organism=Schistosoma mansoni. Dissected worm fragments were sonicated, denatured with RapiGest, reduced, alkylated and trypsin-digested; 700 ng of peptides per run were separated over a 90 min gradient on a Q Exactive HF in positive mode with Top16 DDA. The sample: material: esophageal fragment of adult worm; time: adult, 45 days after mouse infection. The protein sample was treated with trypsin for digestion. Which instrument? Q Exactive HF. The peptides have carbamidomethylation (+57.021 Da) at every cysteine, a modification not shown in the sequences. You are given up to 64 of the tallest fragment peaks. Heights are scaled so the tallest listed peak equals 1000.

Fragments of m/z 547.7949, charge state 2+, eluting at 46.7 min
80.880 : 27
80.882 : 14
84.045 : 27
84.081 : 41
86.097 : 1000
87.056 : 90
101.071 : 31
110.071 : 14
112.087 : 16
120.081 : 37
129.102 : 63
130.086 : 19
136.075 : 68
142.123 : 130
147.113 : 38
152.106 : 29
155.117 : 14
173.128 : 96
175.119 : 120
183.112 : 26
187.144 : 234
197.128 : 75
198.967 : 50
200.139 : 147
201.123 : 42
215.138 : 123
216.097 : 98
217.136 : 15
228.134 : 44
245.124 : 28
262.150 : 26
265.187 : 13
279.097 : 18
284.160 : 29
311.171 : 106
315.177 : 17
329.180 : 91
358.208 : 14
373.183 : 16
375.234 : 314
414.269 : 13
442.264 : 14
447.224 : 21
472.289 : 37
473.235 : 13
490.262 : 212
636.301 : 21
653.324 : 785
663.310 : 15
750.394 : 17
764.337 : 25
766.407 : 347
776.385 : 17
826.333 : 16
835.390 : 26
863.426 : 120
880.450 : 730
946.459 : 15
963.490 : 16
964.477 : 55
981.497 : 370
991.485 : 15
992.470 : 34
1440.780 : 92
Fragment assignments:
- 175.119: y1 +R
- 262.150: y2 +S
- 375.234: y3 +L
- 490.262: y4 +D
- 653.324: y5 +Y
- 766.407: y6 +I
- 880.450: y7 +N
- 981.497: y8 +T
- 215.138: b2 +IT
- 329.180: b3 +N
- 442.264: b4 +I
- 245.124: y2-NH3
- 358.208: y3-NH3
- 473.235: y4-NH3
- 636.301: y5-NH3
- 863.426: y7-NH3
- 963.490: y8-H2O
- 964.477: y8-NH3
- 197.128: b2-H2O
- 311.171: b3-H2O
- 187.144: a2
- 414.269: a4
- 173.128: int. LS-CO
- 183.112: int. LS-H2O
- 200.139: int. NI-CO
- 201.123: int. LS
- 216.097: int. TN
- 228.134: int. NI
- 279.097: int. YD
- 86.097: Imm-L/I
- 87.056: Imm-N
- 112.087: Imm-R-NH3
- 136.075: Imm-Y
ID: ITNIYDLSR, very high, 99%
Mods: none
Precursor error: -1.4 ppm
Cleavages seen: 8 of 8
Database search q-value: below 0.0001
Organism: Schistosoma mansoni